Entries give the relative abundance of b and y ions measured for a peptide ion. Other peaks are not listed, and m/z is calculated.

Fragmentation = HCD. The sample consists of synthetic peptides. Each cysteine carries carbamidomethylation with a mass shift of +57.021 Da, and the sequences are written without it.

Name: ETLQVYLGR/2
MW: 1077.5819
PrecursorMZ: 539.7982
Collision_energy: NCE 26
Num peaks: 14
175.119 2 y(1)
231.098 12 b(2)
232.140 24 y(2)
344.182 3 b(3)
345.224 22 y(3)
368.211 6 y(6)^2
424.753 13 y(7)^2
472.240 7 b(4)
475.277 2 y(8)^2
508.288 100 y(4)
571.309 5 b(5)
607.356 81 y(5)
735.415 51 y(6)
848.499 24 y(7)

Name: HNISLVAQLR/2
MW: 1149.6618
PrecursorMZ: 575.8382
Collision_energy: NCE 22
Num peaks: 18
175.119 8 y(1)
252.109 100 b(2)
288.203 4 y(2)
365.193 48 b(3)
416.262 4 y(3)
452.225 10 b(4)
487.299 19 y(4)
507.309 4 y(9)^2
565.309 10 b(5)
586.367 23 y(5)
664.378 10 b(6)
699.451 13 y(6)
735.415 2 b(7)
786.483 77 y(7)
863.473 4 b(8)
899.567 94 y(8)
976.557 4 b(9)
1013.610 71 y(9)

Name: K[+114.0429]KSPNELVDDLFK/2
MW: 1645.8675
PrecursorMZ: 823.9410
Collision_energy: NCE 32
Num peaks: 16
147.113 39 y(1)
294.181 42 y(2)
371.240 65 b(2)
407.265 23 y(3)
458.272 17 b(3)
522.292 18 y(4)
637.319 26 y(5)
736.388 14 y(6)
798.410 16 b(6)
849.472 20 y(7)
911.495 20 b(7)
1125.590 22 b(9)
1189.610 66 y(10)
1240.617 40 b(10)
1276.642 100 y(11)
1353.701 23 b(11)

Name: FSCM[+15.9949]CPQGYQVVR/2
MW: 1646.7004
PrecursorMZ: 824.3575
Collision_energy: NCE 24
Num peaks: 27
175.119 21 y(1)
235.108 2 b(2)
274.187 16 y(2)
373.256 14 y(3)
395.138 9 b(3)
473.759 2 y(8)^2
501.314 20 y(4)
542.174 12 b(4)
553.774 4 y(9)^2
627.292 5 y(10)^2
664.378 8 y(5)
702.204 20 b(5)
707.307 48 y(11)^2
721.399 31 y(6)
750.823 15 y(12)^2
799.257 1 b(6)
849.458 6 y(7)
927.316 8 b(7)
946.510 100 y(8)
984.337 3 b(8)
1106.541 35 y(9)
1147.401 7 b(9)
1253.577 13 y(10)
1275.459 4 b(10)
1374.528 4 b(11)
1413.607 3 y(11)
1473.596 6 b(12)

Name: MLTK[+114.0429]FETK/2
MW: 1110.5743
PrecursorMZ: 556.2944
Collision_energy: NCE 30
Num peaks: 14
147.113 8 y(1)
245.132 27 b(2)
248.160 21 y(2)
346.180 4 b(3)
377.203 7 y(3)
434.232 15 y(6)^2
490.774 11 y(7)^2
524.271 25 y(4)
588.317 2 b(4)
735.386 2 b(5)
766.409 22 y(5)
864.428 2 b(6)
867.457 100 y(6)
980.541 26 y(7)

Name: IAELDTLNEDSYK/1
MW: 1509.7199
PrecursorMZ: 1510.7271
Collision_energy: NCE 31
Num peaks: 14
147.113 10 y(1)
185.128 34 b(2)
310.176 13 y(2)
314.171 52 b(3)
397.208 42 y(3)
427.255 11 b(4)
512.235 69 y(4)
542.282 23 b(5)
641.278 44 y(5)
643.330 42 b(6)
755.321 100 y(6)
868.405 46 y(7)
969.452 49 y(8)
1084.479 19 y(9)

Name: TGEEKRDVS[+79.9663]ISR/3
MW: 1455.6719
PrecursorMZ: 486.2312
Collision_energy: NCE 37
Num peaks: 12
159.076 100 b(2)
175.119 58 y(1)
262.151 36 y(2)
288.119 19 b(3)
321.155 5 y(5)^2
351.182 4 b(6)^2
375.235 37 y(3)
408.696 18 b(7)^2
520.766 4 y(8)^2
585.287 4 y(9)^2
678.319 7 y(11)^2
816.385 5 b(7)

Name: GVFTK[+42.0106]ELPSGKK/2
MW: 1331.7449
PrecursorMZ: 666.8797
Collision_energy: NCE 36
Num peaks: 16
147.113 9 y(1)
157.097 11 b(2)
275.208 5 y(2)
304.166 8 b(3)
332.229 10 y(3)
405.213 4 b(4)
419.261 7 y(4)
464.777 10 y(8)^2
515.301 15 y(9)^2
516.314 100 y(5)
588.835 9 y(10)^2
629.398 33 y(6)
758.441 39 y(7)
928.546 36 y(8)
1029.594 28 y(9)
1176.662 12 y(10)

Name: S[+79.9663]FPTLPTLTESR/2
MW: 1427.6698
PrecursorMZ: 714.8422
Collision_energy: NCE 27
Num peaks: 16
262.151 3 y(2)
315.074 1 b(2)
391.194 1 y(3)
402.217 2 y(7)^2
412.127 1 b(3)
458.759 3 y(8)^2
492.241 3 y(4)
513.174 2 b(4)
557.809 81 y(10)^2
605.325 1 y(5)
631.343 2 y(11)^2
706.373 2 y(6)
803.426 100 y(7)
916.510 11 y(8)
1017.557 14 y(9)
1114.610 13 y(10)

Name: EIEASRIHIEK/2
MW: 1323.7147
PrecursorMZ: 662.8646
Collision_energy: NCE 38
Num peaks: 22
147.113 50 y(1)
243.134 34 b(2)
276.155 42 y(2)
372.177 9 b(3)
389.239 26 y(3)
468.749 32 b(8)^2
477.280 8 y(8)^2
525.291 6 b(9)^2
526.298 10 y(4)
541.801 9 y(9)^2
589.812 8 b(10)^2
598.343 8 y(10)^2
639.382 3 y(5)
686.347 38 b(6)
795.484 5 y(6)
799.431 33 b(7)
882.516 21 y(7)
936.490 100 b(8)
953.553 39 y(8)
1049.574 17 b(9)
1082.595 75 y(9)
1178.616 12 b(10)

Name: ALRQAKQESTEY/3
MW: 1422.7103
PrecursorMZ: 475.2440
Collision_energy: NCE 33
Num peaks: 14
182.081 100 y(1)
185.128 5 b(2)
334.714 2 b(6)^2
341.230 12 b(3)
398.743 11 b(7)^2
463.264 13 b(8)^2
469.288 11 b(4)
506.780 7 b(9)^2
540.325 41 b(5)
621.826 5 b(11)^2
668.420 20 b(6)
796.479 9 b(7)
925.521 10 b(8)
1012.553 2 b(9)

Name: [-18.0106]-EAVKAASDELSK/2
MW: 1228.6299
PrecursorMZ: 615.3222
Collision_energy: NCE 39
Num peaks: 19
147.113 44 y(1)
183.076 3 b(2)
234.145 100 y(2)
282.145 5 b(3)
347.229 28 y(3)
410.240 4 b(4)
474.753 13 y(9)^2
476.271 16 y(4)
481.277 36 b(5)
552.314 9 b(6)
591.298 5 y(5)
639.346 2 b(7)
678.330 13 y(6)
749.368 25 y(7)
754.373 11 b(8)
820.405 37 y(8)
883.416 6 b(9)
948.500 8 y(9)
996.500 1 b(10)